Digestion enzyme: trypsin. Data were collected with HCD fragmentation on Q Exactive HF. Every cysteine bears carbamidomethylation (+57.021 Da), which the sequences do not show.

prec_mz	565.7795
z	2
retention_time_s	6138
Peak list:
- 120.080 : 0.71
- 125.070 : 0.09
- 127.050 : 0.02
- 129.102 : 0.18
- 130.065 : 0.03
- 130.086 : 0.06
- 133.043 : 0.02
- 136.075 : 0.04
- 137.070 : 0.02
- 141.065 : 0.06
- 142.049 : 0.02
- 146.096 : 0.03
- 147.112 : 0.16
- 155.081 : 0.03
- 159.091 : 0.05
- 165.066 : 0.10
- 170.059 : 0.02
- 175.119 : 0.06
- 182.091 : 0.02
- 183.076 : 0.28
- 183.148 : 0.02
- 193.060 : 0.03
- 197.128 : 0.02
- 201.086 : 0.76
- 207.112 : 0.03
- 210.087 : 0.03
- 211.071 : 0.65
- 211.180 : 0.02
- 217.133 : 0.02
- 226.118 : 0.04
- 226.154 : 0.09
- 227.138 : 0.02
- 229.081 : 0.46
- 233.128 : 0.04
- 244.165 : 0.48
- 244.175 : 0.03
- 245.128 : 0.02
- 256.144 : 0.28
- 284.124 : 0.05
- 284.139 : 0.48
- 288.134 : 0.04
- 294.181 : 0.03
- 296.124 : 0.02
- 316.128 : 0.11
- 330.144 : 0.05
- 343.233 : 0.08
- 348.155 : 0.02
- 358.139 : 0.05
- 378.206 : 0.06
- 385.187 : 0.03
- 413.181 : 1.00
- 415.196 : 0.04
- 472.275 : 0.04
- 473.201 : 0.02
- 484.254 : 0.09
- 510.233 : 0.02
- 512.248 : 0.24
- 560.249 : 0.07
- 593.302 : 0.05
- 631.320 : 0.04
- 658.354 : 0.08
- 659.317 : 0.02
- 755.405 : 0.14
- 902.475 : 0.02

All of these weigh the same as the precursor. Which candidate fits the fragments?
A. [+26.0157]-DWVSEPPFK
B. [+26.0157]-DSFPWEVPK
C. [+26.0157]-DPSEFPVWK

B, which is [+26.0157]-DSFPWEVPK. Matched b and y ions per candidate: 3 for A, 11 for B and 2 for C.

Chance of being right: 85%
What each peak is:
- 120.080: imm(F)
- 129.102: y1-18
- 130.086: y1-17
- 142.049: b1
- 147.112: y1
- 159.091: imm(W)
- 197.128: int(VP)
- 201.086: a2
- 211.071: b2-18
- 217.133: int(FP-28)
- 226.154: y2-18
- 227.138: y2-17
- 229.081: b2
- 244.165: y2
- 245.128: int(FP)
- 256.144: int(PW-28)
- 284.139: int(PW)
- 288.134: int(WE-28)
- 316.128: int(WE)
- 343.233: y3
- 348.155: a3
- 358.139: b3-18
- 378.206: y6^2+
- 413.181: int(PWE)
- 415.196: int(WEV)
- 472.275: y4
- 473.201: b4
- 512.248: int(PWEV)
- 560.249: int(FPWE)
- 658.354: y5
- 755.405: y6
- 902.475: y7